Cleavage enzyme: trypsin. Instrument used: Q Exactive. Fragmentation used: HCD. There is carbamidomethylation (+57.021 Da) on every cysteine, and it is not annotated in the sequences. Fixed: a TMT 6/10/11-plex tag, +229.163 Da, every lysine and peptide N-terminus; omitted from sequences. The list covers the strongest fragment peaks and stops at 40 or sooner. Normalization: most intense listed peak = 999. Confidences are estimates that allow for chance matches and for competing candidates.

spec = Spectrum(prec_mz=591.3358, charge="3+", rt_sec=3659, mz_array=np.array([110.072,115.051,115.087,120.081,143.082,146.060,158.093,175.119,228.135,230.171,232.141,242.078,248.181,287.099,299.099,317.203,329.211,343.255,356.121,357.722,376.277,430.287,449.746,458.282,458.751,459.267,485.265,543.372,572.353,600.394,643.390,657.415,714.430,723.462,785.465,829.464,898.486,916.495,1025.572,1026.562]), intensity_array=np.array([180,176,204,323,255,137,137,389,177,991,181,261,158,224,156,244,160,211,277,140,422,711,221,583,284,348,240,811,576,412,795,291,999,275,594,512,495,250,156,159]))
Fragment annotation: internal GG (115.05), internal AA-CO (115.09), internal AA (143.08), y1-NH3 (158.09), y1 (175.12), internal IN (228.14), cleaved tag (230.17), y2 (232.14), internal GGGD (287.10), b1 (317.20), y7^2+ (357.72), b2 (430.29), y4 (459.27), b3 (543.37), y5 (572.35), b4 (600.39), y6 (643.39), b5 (657.42), b6 (714.43), y8 (785.47), b7 (829.46), b8-H2O (898.49), b8 (916.50)
Candidate: SIIGGGDSAAAAINLGR [very strong]
Molecular formula: C72[13C]4H131N22[15N]O25
Calculated mass: 1770.9791 Da
Bonds covered: 15 of 16